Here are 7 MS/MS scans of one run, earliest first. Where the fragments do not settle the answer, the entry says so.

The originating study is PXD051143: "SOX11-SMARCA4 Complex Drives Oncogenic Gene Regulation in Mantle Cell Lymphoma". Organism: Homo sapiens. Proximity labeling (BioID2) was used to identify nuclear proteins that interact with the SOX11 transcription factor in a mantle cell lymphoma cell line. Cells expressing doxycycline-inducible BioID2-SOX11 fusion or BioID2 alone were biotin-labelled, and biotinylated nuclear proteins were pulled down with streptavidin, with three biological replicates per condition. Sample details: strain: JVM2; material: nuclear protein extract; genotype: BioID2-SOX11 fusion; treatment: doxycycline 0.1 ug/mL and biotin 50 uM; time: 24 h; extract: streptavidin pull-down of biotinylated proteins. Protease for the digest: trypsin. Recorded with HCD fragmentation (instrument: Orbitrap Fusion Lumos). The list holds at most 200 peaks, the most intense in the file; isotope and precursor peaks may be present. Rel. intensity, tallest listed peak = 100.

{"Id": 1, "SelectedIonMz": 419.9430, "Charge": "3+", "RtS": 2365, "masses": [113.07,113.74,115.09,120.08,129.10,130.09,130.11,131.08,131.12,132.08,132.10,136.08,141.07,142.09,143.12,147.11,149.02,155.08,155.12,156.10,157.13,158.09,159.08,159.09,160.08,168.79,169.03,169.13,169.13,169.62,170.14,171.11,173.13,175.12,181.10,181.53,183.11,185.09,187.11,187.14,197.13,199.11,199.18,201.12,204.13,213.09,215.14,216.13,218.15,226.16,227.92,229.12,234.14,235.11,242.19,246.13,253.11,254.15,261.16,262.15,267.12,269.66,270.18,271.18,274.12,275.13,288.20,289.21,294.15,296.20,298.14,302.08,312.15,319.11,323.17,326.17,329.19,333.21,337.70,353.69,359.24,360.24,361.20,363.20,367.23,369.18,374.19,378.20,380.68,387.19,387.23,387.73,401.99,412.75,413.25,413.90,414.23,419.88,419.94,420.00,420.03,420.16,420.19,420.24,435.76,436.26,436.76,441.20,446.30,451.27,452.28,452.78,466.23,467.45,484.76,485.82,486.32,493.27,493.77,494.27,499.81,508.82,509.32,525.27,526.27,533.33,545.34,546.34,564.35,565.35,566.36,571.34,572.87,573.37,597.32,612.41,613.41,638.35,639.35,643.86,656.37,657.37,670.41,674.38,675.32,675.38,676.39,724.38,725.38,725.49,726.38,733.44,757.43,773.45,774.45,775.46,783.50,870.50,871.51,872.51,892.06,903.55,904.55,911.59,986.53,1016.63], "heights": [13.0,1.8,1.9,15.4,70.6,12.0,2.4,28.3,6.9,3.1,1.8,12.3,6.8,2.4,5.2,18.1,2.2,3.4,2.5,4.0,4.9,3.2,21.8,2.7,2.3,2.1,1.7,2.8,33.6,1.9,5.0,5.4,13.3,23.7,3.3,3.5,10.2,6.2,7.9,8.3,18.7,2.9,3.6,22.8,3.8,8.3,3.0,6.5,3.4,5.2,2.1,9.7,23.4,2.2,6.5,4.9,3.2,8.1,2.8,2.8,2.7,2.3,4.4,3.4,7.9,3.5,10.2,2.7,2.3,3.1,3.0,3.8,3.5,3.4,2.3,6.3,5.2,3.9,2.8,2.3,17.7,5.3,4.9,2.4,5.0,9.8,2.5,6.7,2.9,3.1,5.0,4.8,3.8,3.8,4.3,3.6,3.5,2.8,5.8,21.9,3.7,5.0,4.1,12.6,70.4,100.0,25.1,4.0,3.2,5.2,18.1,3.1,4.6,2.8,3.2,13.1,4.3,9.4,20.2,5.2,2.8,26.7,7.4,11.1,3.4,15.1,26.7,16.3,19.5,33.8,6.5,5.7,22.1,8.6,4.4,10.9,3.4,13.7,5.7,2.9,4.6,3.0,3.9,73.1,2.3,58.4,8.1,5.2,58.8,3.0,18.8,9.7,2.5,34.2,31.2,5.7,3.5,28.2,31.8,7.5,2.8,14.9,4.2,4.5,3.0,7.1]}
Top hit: IKLGLK[Lactyl]SLVSK (50%); alternatively IKLGIK[Lactyl]SLVSK (20%)
Marked peaks for the leading candidate: 147.11 is y1 +K; 234.14 is y2 +S; 333.21 is y3 +V; 446.30 is y4 +L; 533.33 is y5 +S; 733.44 is y6 +K[Lactyl]; 367.23 is y6++; 903.55 is y8 +GL; 452.28 is y8++; 1016.63 is y9 +L; 508.82 is y9++; 572.87 is y10++ +K; 242.19 is b2 +IK; 725.49 is b6; 129.10 is y1-H2O; 130.09 is y1-NH3; 216.13 is y2-H2O; 215.14 is y4-NH3++; 499.81 is y9-H2O++; 564.35 is y10-NH3++; 169.13 is b3-H2O++; 169.62 is b3-NH3++; 419.94 is precursor+++; 130.11 is y1-H2O 13C; 452.78 is y8++ 13C; 509.32 is y9++ 13C; 573.37 is y10++ 13C; 904.55 is y8 13C

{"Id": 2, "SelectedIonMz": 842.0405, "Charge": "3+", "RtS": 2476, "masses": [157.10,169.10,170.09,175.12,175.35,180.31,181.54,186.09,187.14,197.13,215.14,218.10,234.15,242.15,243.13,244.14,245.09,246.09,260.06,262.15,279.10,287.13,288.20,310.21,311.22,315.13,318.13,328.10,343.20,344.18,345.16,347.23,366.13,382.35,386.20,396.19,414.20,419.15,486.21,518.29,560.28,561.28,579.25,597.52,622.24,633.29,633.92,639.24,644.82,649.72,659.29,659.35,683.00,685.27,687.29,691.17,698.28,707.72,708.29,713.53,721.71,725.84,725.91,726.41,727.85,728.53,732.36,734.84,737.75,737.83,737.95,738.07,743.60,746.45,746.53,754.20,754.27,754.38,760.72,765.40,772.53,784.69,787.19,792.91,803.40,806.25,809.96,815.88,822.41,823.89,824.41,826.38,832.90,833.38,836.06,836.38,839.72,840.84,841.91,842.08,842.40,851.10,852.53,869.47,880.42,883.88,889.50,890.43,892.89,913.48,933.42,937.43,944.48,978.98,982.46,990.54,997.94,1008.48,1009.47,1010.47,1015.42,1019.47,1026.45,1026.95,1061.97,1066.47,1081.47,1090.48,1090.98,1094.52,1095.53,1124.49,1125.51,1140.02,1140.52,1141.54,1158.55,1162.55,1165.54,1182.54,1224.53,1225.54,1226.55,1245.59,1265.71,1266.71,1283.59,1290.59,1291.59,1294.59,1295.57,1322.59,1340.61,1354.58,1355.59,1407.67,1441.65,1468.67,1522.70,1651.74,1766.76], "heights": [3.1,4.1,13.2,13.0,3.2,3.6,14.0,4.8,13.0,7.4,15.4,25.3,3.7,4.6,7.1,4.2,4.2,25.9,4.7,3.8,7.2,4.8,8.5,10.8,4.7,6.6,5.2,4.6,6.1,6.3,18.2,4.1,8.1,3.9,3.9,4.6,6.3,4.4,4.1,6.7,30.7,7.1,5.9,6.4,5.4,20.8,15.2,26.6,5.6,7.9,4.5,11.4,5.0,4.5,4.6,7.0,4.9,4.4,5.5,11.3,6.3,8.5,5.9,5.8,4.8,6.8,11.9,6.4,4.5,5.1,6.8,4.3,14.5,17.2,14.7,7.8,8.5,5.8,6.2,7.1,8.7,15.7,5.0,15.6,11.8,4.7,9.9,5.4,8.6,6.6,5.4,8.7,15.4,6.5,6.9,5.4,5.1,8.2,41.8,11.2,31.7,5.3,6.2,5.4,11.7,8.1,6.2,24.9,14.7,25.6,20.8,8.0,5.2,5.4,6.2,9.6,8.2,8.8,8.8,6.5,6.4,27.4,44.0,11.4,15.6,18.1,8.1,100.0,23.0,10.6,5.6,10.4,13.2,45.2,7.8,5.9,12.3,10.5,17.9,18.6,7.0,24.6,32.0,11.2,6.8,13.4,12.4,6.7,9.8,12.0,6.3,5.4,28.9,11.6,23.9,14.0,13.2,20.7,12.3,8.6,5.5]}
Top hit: NMVGAGEVDEDLEVETK[Methyl]EEC[Carbamidomethyl]EK (40%); alternatively NMVGAGEVDEDLEVETKEE[Methyl]C[Carbamidomethyl]EK (15%); alternatively NMVGAGEVDEDLEVETKEEC[Carbamidomethyl]E[Methyl]K (15%); alternatively NMVGAGEVDEDLEVETKE[Methyl]EC[Carbamidomethyl]EK (15%)
Marked peaks for the leading candidate: 836.38 is y6; 937.43 is y7 +T; 1066.47 is y8 +E; 1165.54 is y9 +V; 1294.59 is y10 +E; 1407.67 is y11 +L; 1522.70 is y12 +D; 1651.74 is y13 +E; 826.38 is y13++; 1766.76 is y14 +D; 883.88 is y14++; 933.42 is y15++ +V; 997.94 is y16++ +E; 1026.45 is y17++ +G; 1061.97 is y18++ +A; 1090.48 is y19++ +G; 1140.02 is y20++ +V; 246.09 is b2 +NM; 345.16 is b3 +V; 659.29 is b7; 1081.47 is y19-H2O++; 218.10 is a2; 186.09 is GAG internal; 315.13 is GAGE internal; 1026.95 is y17++ 13C; 1090.98 is y19++ 13C; 1140.52 is y20++ 13C

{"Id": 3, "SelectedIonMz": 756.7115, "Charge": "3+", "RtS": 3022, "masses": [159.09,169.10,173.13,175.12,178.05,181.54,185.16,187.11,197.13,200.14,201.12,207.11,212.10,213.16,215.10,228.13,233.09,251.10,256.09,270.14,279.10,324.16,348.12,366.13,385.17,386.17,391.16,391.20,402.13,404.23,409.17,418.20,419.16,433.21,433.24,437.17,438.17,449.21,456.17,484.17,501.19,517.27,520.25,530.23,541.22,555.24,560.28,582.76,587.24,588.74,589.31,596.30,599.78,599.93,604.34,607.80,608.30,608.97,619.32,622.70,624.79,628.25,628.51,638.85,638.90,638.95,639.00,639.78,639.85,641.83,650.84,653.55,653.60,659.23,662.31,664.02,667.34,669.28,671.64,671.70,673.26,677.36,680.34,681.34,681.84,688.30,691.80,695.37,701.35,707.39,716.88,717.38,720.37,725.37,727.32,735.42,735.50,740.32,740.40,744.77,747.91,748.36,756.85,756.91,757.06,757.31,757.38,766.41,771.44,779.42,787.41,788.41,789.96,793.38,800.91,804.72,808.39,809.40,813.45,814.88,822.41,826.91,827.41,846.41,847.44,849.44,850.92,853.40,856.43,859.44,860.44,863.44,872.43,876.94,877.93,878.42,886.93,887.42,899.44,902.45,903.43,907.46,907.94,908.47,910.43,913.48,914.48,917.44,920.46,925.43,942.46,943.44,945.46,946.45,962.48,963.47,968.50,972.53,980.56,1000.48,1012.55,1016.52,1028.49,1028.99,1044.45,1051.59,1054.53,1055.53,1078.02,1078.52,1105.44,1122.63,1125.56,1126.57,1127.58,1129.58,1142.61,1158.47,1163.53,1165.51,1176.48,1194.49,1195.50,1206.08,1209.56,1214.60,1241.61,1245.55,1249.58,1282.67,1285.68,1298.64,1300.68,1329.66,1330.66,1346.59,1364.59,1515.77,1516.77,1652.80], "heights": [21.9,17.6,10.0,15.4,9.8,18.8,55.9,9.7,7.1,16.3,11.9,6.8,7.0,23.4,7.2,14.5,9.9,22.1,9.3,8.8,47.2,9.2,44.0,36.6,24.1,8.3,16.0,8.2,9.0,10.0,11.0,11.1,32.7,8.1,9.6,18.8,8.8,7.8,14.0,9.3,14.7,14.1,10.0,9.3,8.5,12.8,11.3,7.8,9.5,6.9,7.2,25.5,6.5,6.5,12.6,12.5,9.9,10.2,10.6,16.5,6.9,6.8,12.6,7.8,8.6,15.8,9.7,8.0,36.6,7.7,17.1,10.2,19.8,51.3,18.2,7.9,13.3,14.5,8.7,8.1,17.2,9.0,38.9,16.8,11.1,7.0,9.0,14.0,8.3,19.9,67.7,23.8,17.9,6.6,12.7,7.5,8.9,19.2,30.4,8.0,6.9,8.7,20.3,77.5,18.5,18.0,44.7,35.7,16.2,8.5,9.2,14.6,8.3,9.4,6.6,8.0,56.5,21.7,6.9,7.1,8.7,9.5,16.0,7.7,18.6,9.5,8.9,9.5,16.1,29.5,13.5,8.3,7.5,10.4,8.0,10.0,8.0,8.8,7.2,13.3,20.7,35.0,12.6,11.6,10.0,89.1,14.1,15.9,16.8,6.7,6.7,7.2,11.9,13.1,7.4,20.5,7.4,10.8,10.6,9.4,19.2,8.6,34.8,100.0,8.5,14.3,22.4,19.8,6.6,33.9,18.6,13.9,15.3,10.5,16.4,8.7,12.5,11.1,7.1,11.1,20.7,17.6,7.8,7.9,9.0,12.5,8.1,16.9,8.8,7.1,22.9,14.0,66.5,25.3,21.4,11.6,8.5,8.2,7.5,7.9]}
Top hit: IVGC[Carbamidomethyl]SVHK[Carboxymethyl]GFAFVQYVNER (45%)
Marked peaks: 175.12 is y1 +R; 418.20 is y3 +NE; 517.27 is y4 +V; 680.34 is y5 +Y; 808.39 is y6 +Q; 907.46 is y7 +V; 1054.53 is y8 +F; 1125.56 is y9 +A; 1329.66 is y11 +GF; 1515.77 is y12 +K[Carboxymethyl]; 826.91 is y13++ +H; 1028.49 is y17++; 1078.02 is y18++ +V; 213.16 is b2 +IV; 1214.60 is b11; 607.80 is b11++; 185.16 is a2; 608.30 is b11++ 13C; 681.34 is y5 13C; 809.40 is y6 13C; 827.41 is y13++ 13C; 908.47 is y7 13C; 1055.53 is y8 13C; 1126.57 is y9 13C; 1330.66 is y11 13C; 1516.77 is y12 13C

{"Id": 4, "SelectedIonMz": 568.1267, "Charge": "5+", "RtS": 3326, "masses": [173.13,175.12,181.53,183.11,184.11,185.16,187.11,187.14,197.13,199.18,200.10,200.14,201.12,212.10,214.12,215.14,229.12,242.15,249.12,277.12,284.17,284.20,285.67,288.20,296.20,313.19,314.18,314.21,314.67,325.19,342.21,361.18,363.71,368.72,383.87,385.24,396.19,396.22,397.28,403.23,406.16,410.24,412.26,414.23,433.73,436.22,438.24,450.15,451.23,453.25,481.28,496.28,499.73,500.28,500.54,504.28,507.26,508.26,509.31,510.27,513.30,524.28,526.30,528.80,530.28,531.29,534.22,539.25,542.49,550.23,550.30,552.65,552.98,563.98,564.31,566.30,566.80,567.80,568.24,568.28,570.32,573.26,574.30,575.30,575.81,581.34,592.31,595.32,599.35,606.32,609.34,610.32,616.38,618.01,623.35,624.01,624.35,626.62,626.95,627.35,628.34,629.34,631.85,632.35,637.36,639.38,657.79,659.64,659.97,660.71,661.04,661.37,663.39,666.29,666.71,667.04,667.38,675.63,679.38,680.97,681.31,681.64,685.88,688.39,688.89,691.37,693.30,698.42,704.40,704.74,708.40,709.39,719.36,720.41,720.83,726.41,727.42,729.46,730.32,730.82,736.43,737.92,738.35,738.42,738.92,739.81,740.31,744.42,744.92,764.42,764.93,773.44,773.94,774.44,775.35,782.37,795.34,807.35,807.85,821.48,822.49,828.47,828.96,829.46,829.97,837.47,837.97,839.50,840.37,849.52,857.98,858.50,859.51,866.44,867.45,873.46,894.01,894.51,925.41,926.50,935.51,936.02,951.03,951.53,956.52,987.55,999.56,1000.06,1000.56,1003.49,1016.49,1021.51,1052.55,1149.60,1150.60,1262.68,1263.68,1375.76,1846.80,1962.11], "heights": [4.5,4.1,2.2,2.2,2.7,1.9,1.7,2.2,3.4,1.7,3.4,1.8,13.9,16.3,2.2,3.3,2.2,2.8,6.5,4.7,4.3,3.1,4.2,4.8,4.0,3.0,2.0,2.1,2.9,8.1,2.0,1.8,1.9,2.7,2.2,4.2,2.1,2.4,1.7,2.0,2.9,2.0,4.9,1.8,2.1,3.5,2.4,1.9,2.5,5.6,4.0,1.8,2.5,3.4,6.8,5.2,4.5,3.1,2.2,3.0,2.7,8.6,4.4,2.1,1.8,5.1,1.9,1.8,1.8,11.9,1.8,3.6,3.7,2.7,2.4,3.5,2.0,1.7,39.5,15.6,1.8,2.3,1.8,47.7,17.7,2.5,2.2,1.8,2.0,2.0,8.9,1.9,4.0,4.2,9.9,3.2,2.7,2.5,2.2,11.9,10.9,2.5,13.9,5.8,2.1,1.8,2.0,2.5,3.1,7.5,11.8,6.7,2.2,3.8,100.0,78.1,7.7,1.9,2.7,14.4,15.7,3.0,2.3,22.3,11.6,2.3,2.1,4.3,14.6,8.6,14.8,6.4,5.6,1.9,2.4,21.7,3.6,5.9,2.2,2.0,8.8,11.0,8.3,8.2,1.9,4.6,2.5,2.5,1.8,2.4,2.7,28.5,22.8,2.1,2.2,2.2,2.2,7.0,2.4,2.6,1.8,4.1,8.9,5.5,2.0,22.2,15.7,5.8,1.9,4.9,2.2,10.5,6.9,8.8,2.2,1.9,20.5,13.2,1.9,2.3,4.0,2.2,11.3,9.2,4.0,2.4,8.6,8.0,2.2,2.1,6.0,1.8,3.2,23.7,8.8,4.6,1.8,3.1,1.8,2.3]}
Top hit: VTIAQGGVLPNIQAVLLPK[Carboxymethyl]KTESHHK (70%)
Marked peaks: 284.17 is y2 +HK; 738.35 is y6; 866.44 is y7 +K; 433.73 is y7++; 1052.55 is y8 +K[Carboxymethyl]; 1149.60 is y9 +P; 575.30 is y9++; 383.87 is y9+++; 1262.68 is y10 +L; 631.85 is y10++; 1375.76 is y11 +L; 688.39 is y11++; 737.92 is y12++ +V; 773.44 is y13++ +A; 837.47 is y14++ +Q; 894.01 is y15++ +I; 951.03 is y16++ +N; 999.56 is y17++ +P; 666.71 is y17+++; 704.40 is y18+++ +L; 201.12 is b2 +VT; 314.21 is b3 +I; 385.24 is b4 +A; 513.30 is b5 +Q; 570.32 is b6 +G; 627.35 is b7 +G; 726.41 is b8 +V; 839.50 is b9 +L; 566.30 is y9-H2O++; 679.38 is y11-H2O++; 764.93 is y13-NH3++; 828.47 is y14-H2O++; 828.96 is y14-NH3++; 183.11 is b2-H2O; 296.20 is b3-H2O; 496.28 is b5-NH3; 609.34 is b7-H2O; 610.32 is b7-NH3; 708.40 is b8-H2O; 709.39 is b8-NH3; 821.48 is b9-H2O; 173.13 is a2; 599.35 is a7; 698.42 is a8; 184.11 is PN-CO internal; 187.14 is TI-CO internal; 197.13 is TI-H2O internal; 200.10 is AQ internal; 212.10 is PN internal; 214.12 is GGV internal; 215.14 is TI internal; 242.15 is IQ internal; 284.20 is AVL internal; 313.19 is IAQ internal; 325.19 is LPN internal; 397.28 is AVLL internal; 412.26 is PK[Carboxymethyl]K internal; 414.23 is TIAQ internal; 453.25 is PNIQ internal; 524.28 is PNIQA internal; 623.35 is PNIQAV internal; 566.80 is y9-H2O++ 13C; 575.81 is y9++ 13C; 624.35 is PNIQAV internal 13C; 632.35 is y10++ 13C; 667.04 is y17+++ 13C; 667.38 is y17+++ 13C2; 688.89 is y11++ 13C; 704.74 is y18+++ 13C; 727.42 is b8 13C; 738.42 is y12++ 13C; 773.94 is y13++ 13C; 774.44 is y13++ 13C2; 822.49 is b9-H2O 13C; 829.46 is y14-NH3++ 13C; 829.97 is y14-NH3++ 13C2; 837.97 is y14++ 13C; 867.45 is y7 13C; 894.51 is y15++ 13C; 951.53 is y16++ 13C; 1000.06 is y17++ 13C; 1000.56 is y17++ 13C2; 1150.60 is y9 13C; 1263.68 is y10 13C

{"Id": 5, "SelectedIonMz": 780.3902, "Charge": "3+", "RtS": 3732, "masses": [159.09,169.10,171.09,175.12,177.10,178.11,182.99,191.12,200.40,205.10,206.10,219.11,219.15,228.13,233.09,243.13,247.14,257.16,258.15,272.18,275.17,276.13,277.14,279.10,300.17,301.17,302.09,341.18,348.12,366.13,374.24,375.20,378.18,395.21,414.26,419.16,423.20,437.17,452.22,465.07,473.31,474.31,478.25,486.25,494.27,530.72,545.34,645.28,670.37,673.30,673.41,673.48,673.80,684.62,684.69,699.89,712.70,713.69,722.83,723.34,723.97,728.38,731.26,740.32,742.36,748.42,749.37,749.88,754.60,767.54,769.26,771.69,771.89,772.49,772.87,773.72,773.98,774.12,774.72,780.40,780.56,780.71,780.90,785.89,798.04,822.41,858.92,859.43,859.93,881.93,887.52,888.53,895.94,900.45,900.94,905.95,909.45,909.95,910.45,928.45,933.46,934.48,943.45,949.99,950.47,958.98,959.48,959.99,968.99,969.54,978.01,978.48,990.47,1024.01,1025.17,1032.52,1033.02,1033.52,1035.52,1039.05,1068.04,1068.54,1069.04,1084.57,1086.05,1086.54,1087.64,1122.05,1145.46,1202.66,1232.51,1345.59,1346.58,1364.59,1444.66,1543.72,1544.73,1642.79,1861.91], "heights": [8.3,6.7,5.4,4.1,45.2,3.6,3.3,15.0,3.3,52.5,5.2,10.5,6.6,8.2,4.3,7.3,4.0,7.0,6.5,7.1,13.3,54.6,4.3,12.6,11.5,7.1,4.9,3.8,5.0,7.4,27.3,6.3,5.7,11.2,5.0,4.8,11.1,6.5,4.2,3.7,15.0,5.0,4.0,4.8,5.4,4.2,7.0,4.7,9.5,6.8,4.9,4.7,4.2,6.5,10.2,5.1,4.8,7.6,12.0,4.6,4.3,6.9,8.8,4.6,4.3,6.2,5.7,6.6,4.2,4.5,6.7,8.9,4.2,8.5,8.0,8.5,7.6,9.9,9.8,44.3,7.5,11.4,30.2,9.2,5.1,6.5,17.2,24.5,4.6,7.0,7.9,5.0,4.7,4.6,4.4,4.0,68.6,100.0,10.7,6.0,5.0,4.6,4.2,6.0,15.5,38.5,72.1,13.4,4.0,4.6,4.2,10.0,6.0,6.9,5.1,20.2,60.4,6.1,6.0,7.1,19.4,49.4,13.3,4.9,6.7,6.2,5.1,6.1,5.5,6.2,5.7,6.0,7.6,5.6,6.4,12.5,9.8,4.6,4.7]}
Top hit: GFAFVTFDDHDTVDK[Carboxymethyl]IVVQK (75%)
Marked peaks: 275.17 is y2 +QK; 374.24 is y3 +V; 473.31 is y4 +V; 772.49 is y6 +K[Carboxymethyl]I; 887.52 is y7 +D; 1087.64 is y9 +TV; 1202.66 is y10 +D; 670.37 is y11++ +H; 858.92 is y14++ +FDD; 909.45 is y15++ +T; 958.98 is y16++ +V; 1032.52 is y17++ +F; 1068.04 is y18++ +A; 205.10 is b2 +GF; 276.13 is b3 +A; 423.20 is b4 +F; 257.16 is y2-H2O; 258.15 is y2-NH3; 900.45 is y15-H2O++; 949.99 is y16-H2O++; 950.47 is y16-NH3++; 177.10 is a2; 395.21 is a4; 774.72 is precursor-NH3+++; 191.12 is FA-CO internal; 219.11 is FA internal; 219.15 is FV-CO internal; 228.13 is VQ internal; 247.14 is FV internal; 178.11 is a2 13C; 206.10 is b2 13C; 277.14 is b3 13C; 474.31 is y4 13C; 859.43 is y14++ 13C; 859.93 is y14++ 13C2; 888.53 is y7 13C; 900.94 is y15-H2O++ 13C; 909.95 is y15++ 13C; 910.45 is y15++ 13C2; 959.48 is y16++ 13C; 959.99 is y16++ 13C2

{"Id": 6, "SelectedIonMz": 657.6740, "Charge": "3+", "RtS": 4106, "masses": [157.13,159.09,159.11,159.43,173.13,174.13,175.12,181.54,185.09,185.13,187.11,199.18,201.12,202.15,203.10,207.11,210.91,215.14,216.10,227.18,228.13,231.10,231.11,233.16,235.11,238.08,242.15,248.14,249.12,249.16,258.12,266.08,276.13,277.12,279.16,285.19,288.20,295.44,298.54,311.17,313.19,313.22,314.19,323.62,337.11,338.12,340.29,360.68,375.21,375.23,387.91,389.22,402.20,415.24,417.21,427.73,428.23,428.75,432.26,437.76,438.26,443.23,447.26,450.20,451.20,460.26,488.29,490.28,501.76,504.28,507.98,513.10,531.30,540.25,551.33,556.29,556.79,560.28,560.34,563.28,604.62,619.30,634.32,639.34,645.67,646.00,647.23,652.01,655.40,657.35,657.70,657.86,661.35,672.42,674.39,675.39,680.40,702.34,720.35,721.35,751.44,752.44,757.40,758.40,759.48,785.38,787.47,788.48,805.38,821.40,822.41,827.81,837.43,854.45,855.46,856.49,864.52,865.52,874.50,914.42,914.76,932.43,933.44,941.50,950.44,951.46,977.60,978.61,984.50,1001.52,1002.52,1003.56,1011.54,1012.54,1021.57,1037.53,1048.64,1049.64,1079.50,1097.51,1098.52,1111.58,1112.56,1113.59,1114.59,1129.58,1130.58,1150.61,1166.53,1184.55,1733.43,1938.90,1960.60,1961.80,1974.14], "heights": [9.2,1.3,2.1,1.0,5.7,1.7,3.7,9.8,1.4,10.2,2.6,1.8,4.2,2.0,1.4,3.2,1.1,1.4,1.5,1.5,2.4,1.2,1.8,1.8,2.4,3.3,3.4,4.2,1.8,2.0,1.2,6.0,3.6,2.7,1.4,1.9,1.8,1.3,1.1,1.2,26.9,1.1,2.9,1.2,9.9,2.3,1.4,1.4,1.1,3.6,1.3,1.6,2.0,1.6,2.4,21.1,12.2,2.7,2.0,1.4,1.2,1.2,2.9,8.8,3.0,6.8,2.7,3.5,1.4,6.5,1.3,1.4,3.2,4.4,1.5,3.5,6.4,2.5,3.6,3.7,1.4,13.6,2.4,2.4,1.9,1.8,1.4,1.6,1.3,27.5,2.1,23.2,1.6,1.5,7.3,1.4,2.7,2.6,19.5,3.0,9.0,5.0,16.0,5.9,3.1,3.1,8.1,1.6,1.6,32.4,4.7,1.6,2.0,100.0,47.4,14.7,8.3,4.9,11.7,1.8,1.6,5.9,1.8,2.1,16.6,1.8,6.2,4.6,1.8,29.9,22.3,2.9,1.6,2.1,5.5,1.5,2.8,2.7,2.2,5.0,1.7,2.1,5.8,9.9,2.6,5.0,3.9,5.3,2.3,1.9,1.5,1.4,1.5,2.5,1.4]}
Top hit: K[Carboxymethyl]LFIGGLSFETTDESLR (75%)
Marked peaks: 175.12 is y1 +R; 288.20 is y2 +L; 375.23 is y3 +S; 504.28 is y4 +E; 619.30 is y5 +D; 720.35 is y6 +T; 360.68 is y6++; 821.40 is y7 +T; 950.44 is y8 +E; 1097.51 is y9 +F; 1184.55 is y10 +S; 447.26 is b3 +K[Carboxymethyl]LF; 560.34 is b4 +I; 674.39 is b6 +GG; 787.47 is b7 +L; 874.50 is b8 +S; 437.76 is b8++; 1021.57 is b9 +F; 1150.61 is b10 +E; 702.34 is y6-H2O; 402.20 is y7-H2O++; 932.43 is y8-H2O; 1079.50 is y9-H2O; 540.25 is y9-H2O++; 1166.53 is y10-H2O; 856.49 is b8-H2O; 428.75 is b8-H2O++; 1003.56 is b9-H2O; 159.11 is a1; 759.48 is a7; 228.13 is IGG internal; 375.21 is FIGG internal; 438.26 is b8++ 13C; 675.39 is b6 13C; 721.35 is y6 13C; 788.48 is b7 13C; 822.41 is y7 13C; 933.44 is y8-H2O 13C; 1098.52 is y9 13C

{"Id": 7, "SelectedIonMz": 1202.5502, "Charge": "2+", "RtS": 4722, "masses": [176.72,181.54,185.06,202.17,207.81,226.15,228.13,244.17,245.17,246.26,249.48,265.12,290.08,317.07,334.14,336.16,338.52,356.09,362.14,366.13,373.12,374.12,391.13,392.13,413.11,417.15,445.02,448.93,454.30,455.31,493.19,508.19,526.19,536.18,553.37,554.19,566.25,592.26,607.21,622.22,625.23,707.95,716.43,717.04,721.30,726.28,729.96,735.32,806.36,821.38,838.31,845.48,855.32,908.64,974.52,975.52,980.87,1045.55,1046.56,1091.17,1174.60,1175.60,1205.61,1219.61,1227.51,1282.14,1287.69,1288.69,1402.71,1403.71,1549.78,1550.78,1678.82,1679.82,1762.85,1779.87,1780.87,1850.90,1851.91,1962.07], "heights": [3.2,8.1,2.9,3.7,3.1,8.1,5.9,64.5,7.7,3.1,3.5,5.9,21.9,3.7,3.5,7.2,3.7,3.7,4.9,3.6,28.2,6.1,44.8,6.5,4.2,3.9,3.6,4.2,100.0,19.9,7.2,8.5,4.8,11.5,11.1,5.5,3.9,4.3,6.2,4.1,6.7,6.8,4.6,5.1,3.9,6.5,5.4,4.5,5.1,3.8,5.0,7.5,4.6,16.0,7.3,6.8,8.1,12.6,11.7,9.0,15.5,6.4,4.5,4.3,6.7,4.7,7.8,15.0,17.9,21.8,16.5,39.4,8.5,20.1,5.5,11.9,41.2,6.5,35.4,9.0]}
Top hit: none found